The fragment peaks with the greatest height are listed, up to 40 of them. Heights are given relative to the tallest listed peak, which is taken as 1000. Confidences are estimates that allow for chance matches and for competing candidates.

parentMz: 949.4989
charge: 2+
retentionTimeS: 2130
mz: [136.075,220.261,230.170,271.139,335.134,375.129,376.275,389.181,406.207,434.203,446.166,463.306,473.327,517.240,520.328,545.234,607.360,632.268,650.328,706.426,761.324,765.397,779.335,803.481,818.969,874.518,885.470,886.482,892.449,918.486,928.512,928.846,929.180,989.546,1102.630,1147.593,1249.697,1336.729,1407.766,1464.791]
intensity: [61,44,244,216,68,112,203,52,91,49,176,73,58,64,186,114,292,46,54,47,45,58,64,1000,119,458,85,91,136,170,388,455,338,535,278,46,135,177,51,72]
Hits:
1. VGNYGASFIDAPVSGSK[TMT6plex], probability 99%
PTMs: a TMT 6/10/11-plex tag on K17
Formula: C82[13C]4H133N20[15N]O27
Calculated monoisotopic mass: 1896.9784 Da
Mass error: +2.5 ppm
From protein: NAD(P)-dependent oxidoreductase (E8L03_10040, A0ABX6NF70)
Organism: Oceanidesulfovibrio marinus
Stretches of unproven order: V1-N3
Peak labels: 136.075 imm Y, 230.170 intact tag, 271.139 b3, 335.134 internal GNY, 376.275 y1, 406.207 a4, 434.203 b4, 463.306 y2, 520.328 y3, 545.234 b6-NH3, 607.360 y4, 632.268 b7-NH3, 706.426 y5, 779.335 b8-NH3, 803.481 y6, 874.518 y7, 989.546 y8, 1102.630 y9, 1249.697 y10, 1336.729 y11, 1407.766 y12, 1464.791 y13

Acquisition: Taxon: Oceanidesulfovibrio marinus. Experimental condition: run type: fraction series; strain: CS1; material: cells. The digestion used trypsin. Spectra from Q Exactive Plus, fragmentation method HCD.